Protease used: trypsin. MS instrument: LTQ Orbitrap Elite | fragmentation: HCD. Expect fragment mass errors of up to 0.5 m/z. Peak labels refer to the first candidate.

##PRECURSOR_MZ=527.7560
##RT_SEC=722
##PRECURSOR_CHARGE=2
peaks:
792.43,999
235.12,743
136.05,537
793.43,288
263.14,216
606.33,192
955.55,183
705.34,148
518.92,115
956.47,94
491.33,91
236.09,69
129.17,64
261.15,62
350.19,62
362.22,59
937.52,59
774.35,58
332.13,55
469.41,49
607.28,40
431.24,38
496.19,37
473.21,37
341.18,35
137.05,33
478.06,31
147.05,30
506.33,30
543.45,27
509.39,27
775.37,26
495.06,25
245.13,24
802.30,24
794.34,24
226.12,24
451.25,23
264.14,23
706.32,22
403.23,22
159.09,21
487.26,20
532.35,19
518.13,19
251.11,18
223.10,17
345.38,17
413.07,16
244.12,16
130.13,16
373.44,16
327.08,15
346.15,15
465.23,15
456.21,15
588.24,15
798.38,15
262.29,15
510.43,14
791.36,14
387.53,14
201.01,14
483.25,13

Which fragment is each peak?
147.05 -> y(1); 261.15 -> y(2); 362.22 -> y(3); 491.33 -> y(4); 606.33 -> y(5); 705.34 -> y(6); 792.43 -> y(7); 955.55 -> y(8); 263.14 -> b(2); 350.19 -> b(3); 794.34 -> b(7); 129.17 -> y(1)-H2O; 473.21 -> y(4)-H2O; 774.35 -> y(7)-H2O; 937.52 -> y(8)-H2O; 245.13 -> b(2)-H2O; 332.13 -> b(3)-H2O; 431.24 -> b(4)-H2O; 235.12 -> a(2); 518.92 -> precursor-H2O^2; 136.05 -> imm(Y); 607.28 -> y(5) M+1; 706.32 -> y(6) M+1; 793.43 -> y(7) M+1; 956.47 -> y(8) M+1

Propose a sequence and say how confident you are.
VYSVDETNK
Probability: 0.99